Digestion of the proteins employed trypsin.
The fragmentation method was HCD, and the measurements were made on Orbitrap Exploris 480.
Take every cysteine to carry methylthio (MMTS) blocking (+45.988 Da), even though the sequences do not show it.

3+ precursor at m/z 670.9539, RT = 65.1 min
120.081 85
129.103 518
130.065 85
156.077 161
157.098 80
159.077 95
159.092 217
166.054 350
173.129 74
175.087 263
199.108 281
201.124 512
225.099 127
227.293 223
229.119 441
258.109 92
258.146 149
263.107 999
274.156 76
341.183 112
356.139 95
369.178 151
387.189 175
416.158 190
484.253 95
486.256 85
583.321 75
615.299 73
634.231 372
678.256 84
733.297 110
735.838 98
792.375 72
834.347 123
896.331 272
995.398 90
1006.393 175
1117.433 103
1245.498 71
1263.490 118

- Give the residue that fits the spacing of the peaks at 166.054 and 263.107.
  Difference 97.053, in line with proline (P) (residue mass 97.053).

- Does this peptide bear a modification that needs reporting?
  Yes, record oxidation on M18.

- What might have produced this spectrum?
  {"VETGVEQGDTVSMHYDPM[Oxidation]": "very high"}

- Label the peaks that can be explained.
  166.054 = y1 +M[Oxidation], 263.107 = y2 +P, 678.256 = y5 +HYD, 896.331 = y7 +SM, 995.398 = y8 +V, 229.119 = b2 +VE, 387.189 = b4 +TG, 486.256 = b5 +V, 615.299 = b6 +E, 735.838 = b14²⁺, 199.108 = y2-CH4SO, 369.178 = b4-H2O, 201.124 = a2, 129.103 = int(GV-CO), 157.098 = int(GV), 159.077 = int(TG), 258.109 = int(EQ), 258.146 = int(TGV), 356.139 = int(SMH), 416.158 = int(HYD)

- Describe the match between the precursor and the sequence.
  Referenced to the computed m/z of 670.9522, the error is +2.6 ppm.

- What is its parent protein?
  Methylcrotonoyl-CoA carboxylase subunit alpha, mitochondrial (MCCA, Q42523), residues 406 to 423; the same sequence is also encoded elsewhere (other genes: 2).